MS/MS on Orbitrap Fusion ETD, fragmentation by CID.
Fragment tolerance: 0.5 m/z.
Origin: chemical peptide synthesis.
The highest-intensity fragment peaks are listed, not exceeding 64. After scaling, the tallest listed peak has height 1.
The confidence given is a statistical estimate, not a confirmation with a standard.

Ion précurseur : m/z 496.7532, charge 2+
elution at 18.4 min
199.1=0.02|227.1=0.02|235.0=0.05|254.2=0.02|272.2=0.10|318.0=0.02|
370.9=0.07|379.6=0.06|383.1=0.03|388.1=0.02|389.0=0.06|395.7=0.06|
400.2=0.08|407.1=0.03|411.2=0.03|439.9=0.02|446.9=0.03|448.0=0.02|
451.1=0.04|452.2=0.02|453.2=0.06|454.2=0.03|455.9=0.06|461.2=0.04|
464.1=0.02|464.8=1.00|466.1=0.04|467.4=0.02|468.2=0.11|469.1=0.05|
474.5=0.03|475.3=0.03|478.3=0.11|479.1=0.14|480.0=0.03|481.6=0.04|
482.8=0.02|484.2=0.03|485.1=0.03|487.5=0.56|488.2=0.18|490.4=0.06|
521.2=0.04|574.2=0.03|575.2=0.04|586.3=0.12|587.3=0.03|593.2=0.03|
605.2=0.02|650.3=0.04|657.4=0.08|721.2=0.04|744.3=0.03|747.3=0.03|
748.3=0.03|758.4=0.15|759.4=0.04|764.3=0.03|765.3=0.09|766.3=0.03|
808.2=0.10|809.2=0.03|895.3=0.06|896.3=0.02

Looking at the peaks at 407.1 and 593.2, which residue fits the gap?
Between the peaks lies a gap of 186.1, matching tryptophan (W), for which the residue mass is 186.1.

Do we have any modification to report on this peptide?
Yes, as follows: oxidation on M2.

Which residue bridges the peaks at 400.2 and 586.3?
The separation is 186.1, consistent with tryptophan (W) at residue mass 186.1.

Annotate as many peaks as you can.
  272.2 y2
  400.2 y3
  586.3 y4
  657.4 y5
  758.4 y6
  235.0 b2
  407.1 b4
  593.2 b5
  254.2 y2-H2O
  318.0 b3-H2O
  389.0 b4-H2O
  575.2 b5-H2O
  487.5 precursor-H2O 2+
  587.3 y4 isotope
  759.4 y6 isotope

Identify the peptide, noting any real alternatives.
{"SM[Oxidation]TAWKPR": "99%"}